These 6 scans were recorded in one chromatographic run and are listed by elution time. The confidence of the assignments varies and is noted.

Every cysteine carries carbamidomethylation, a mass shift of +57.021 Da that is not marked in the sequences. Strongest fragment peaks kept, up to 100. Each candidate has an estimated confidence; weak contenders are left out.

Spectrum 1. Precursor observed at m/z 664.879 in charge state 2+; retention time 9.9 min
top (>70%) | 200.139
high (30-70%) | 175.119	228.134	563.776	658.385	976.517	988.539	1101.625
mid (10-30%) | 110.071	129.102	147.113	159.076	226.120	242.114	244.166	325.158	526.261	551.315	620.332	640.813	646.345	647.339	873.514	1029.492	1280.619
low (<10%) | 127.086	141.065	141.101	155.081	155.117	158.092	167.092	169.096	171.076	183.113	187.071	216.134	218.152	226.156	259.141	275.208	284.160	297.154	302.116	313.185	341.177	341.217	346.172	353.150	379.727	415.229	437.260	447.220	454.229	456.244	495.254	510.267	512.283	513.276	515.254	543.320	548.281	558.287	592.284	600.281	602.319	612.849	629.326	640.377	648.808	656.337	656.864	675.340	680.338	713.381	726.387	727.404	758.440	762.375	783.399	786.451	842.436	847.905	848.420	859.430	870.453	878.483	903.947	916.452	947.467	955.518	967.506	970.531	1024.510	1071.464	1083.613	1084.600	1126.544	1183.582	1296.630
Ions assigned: y1 +K 147.113; y2 +K 275.208; y6 658.385; y8 +SK 873.514; y8++ 437.260; y9 +D 988.539; y10 +L 1101.625; y10++ 551.315; b2 +NI 228.134; b3 +L 341.217; b4 +D 456.244; y1-H2O 129.102; y5-H2O 543.320; y6-H2O 640.377; y9-H2O 970.531; y10-H2O 1083.613; y10-NH3 1084.600; a2 200.139; int(SKP) 313.185; int(TANK) 415.229; int(PTANK) 512.283
Best candidate: NILDSKPTANKK
Reliability: probable, 90%

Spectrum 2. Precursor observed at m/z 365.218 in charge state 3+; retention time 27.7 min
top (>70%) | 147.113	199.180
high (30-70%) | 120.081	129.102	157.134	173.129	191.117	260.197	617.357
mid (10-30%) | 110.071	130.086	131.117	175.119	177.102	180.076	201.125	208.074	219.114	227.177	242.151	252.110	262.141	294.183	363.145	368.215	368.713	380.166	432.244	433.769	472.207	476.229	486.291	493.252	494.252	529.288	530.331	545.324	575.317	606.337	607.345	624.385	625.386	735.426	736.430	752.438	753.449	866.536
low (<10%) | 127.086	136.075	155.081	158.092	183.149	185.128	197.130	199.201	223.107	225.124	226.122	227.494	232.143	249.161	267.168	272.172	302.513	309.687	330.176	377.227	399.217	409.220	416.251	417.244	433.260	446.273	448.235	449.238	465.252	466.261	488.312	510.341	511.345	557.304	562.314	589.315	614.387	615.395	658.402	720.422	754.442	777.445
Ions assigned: no assignments
Best candidate: unknown

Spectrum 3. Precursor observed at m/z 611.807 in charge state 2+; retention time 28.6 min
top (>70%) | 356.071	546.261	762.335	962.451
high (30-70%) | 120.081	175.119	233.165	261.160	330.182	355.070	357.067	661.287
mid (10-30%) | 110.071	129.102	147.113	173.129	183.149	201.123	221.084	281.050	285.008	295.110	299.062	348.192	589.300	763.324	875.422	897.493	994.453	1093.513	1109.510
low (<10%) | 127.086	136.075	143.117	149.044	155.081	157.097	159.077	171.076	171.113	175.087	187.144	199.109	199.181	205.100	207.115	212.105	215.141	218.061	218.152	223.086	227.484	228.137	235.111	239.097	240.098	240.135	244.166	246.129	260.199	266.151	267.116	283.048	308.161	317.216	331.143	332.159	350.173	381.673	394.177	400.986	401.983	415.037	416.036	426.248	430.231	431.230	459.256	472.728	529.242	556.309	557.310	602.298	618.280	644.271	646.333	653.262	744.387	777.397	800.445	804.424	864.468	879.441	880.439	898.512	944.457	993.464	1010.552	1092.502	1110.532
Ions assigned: no assignments
Best candidate: no peptide assigned

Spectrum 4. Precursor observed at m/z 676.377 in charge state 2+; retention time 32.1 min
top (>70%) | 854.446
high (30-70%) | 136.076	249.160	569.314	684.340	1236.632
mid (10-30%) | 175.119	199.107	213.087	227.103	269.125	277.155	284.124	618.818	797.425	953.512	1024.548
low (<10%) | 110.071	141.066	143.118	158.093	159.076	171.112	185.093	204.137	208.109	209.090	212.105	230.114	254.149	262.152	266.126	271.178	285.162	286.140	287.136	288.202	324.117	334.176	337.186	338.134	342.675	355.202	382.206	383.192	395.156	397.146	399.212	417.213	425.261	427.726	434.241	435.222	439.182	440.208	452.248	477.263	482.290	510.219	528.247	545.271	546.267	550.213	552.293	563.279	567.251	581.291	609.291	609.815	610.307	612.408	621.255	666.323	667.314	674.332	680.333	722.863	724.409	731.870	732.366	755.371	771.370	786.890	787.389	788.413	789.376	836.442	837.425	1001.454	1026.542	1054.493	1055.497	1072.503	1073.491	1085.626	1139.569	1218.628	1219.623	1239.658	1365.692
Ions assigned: no assignments
Best candidate: none found

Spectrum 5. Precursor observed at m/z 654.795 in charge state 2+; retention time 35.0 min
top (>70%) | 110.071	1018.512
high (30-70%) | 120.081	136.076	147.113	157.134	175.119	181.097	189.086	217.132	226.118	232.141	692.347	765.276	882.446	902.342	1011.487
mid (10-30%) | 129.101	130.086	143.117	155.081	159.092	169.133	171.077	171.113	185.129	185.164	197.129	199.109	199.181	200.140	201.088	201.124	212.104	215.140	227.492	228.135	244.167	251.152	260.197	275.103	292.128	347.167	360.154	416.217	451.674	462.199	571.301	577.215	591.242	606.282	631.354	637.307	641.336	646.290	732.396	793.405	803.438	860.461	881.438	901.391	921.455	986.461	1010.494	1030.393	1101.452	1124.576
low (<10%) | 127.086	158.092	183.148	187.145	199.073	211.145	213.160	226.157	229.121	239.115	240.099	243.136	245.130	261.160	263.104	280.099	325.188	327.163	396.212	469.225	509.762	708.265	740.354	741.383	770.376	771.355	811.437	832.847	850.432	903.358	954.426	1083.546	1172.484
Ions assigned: no assignments
Best candidate: none found

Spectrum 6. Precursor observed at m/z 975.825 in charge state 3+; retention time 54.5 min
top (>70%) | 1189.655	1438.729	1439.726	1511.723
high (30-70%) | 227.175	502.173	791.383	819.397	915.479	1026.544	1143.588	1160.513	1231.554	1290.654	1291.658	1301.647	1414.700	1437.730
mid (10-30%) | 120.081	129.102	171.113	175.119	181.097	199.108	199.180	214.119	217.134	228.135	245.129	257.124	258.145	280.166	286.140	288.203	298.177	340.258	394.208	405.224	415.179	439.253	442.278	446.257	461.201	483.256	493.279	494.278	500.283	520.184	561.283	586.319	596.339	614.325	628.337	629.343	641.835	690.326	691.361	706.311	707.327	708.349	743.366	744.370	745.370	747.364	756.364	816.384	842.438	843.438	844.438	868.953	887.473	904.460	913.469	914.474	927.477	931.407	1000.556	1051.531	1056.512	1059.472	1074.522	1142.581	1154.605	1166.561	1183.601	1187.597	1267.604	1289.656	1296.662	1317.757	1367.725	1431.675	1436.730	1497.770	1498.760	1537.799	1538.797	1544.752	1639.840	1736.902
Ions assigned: y1 +R 175.119; y2 +L 288.203; y4 +PD 500.283; y5 +N 614.325; y7 +SD 816.384; y8 +D 931.407; y9 +Q 1059.472; y10 +T 1160.513; y11 +A 1231.554; y13 +SL 1431.675; y14 +L 1544.752; b8 927.477; b9 +V 1026.544; b10 +Q 1154.605; b11++ +Q 641.835; y4-NH3 483.256; y13-H2O++ 707.327
Best candidate: KPTETQELVQQVLSLATQDSDNPDLR
Reliability: secure, 99%
Likely co-fragmented peptide: DGIEPGHIPGTINIPFTDFLTEDGLEK [z=3] - b3 286.140; b4 415.179; y4 446.257; y5 561.283; y6 690.326; b7 706.311; y7 791.383; b8 819.397; y8 904.460; y9 1051.531; b11 1074.522; y10 1166.561; b12 1187.597; y11 1267.604; b13 1301.647; y13 1511.723

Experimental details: The sample derives from Bos taurus. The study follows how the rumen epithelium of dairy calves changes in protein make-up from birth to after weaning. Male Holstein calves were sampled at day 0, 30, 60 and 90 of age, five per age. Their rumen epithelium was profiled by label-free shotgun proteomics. Experimental condition: strain: Holstein; material: rumen epithelium. For digestion, trypsin was used. Run on Q Exactive HF, fragmented with HCD.